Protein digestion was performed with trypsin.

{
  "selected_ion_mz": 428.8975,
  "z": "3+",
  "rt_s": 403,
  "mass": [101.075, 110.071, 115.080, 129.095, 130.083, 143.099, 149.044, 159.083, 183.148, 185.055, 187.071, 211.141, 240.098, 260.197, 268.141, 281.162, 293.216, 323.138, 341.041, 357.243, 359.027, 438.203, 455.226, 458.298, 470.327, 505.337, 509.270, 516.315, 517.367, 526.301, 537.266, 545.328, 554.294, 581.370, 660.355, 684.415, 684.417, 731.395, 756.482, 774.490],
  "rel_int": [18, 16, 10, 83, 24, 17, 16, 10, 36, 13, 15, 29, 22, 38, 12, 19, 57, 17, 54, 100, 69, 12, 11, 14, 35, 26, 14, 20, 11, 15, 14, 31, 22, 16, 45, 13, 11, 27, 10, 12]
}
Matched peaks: 260.197 = y2+; 458.298 = y4+; 545.328 = y5+; 660.355 = y6+; 731.395 = y7+; 455.226 = b4+; 554.294 = b5+; 438.203 = b4-NH3+; 537.266 = b5-NH3+; 526.301 = a5+
Peptide: DNKPVADSTPLK - 0.99
Explained intensity: 22%
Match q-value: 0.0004
Precursor neutral mass: 1283.671 Da